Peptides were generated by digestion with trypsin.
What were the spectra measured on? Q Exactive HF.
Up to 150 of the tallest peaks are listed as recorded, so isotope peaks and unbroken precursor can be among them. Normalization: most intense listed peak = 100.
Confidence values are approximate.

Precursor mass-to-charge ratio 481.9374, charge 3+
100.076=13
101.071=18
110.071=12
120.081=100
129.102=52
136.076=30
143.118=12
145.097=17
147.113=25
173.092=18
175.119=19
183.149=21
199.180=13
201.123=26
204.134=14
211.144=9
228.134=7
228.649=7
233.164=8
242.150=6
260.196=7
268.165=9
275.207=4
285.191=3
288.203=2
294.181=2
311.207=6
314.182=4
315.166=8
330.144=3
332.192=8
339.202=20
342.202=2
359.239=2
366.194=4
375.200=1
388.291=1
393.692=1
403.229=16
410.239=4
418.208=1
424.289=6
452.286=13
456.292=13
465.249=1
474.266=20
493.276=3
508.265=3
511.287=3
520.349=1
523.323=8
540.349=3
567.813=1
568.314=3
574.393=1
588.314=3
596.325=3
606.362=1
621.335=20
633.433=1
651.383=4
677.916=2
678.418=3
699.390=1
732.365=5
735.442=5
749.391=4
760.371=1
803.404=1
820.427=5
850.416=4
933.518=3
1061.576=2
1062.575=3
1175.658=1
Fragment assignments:
- 101.071: imm Q
- 120.081: imm F
- 129.102: y1-H2O
- 145.097: a2
- 147.113: y1
- 173.092: b2
- 183.149: internal PL-CO
- 204.134: y2
- 211.144: internal PL
- 242.150: a3
- 268.165: internal PLG
- 314.182: y3-H2O
- 315.166: y3-NH3
- 332.192: y3
- 339.202: internal PLGA
- 375.200: y7++
- 403.229: y4
- 418.208: internal AQFA
- 452.286: internal PLGAI
- 474.266: y5
- 493.276: b6-H2O
- 511.287: b6
- 523.323: internal PLGAIA
- 606.362: b7-H2O
- 621.335: y6
- 732.365: y7-NH3
- 749.391: y7
- 803.404: y8-NH3
- 820.427: y8
- 933.518: y9
- 1061.576: y11
Best hit: ATPLGAIAQFAAQGK
Posterior probability: 0.99
Chemical formula: C65H106N18O19
Calculated monoisotopic mass: 1442.7882 Da
Precursor error: +1.5 ppm
Cleavages seen: 11 of 14
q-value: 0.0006
Order not shown by the fragments: A1-T2, P3-L4, G5-A6